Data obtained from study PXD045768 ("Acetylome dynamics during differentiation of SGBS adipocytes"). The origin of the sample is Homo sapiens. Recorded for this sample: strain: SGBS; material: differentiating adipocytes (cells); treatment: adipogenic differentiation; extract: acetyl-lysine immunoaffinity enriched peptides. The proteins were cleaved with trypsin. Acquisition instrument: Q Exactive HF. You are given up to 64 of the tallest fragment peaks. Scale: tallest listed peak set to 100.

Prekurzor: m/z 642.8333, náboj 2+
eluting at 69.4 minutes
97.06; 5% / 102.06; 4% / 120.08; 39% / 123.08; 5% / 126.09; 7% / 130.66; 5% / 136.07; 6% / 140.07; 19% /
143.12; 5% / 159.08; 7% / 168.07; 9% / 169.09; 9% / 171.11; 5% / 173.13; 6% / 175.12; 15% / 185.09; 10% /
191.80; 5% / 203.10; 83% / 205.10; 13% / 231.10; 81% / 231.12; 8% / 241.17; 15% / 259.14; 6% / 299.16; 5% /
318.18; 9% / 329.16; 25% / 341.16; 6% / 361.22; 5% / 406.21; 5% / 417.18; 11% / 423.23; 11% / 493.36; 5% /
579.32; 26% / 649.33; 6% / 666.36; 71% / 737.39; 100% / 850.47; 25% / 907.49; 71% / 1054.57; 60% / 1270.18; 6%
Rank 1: TEFGLASGVFTR
Estimated probability: 99%
Molecular formula: C58H89N15O18
Mass error: +0.8 ppm
Cleavages seen: 8 of 11
Protein: Cytosolic 10-formyltetrahydrofolate dehydrogenase (ALDH1L1, O75891)
Species: Homo sapiens
Measured neutral mass: 1283.652 Da
Peak identities: 102.06 = immonium E | 120.08 = immonium F | 143.12 = int(GL-28) | 159.08 = int(AS) | 171.11 = int(GL) | 175.12 = y1 | 203.10 = a2 | 205.10 = int(FG) | 231.10 = b2 | 259.14 = y2-17 | 318.18 = int(FGL) | 406.21 = y3-17 | 417.18 = b4-18 | 423.23 = y3 | 579.32 = y5 | 649.33 = y6-17 | 666.36 = y6 | 737.39 = y7 | 850.47 = y8 | 907.49 = y9 | 1054.57 = y10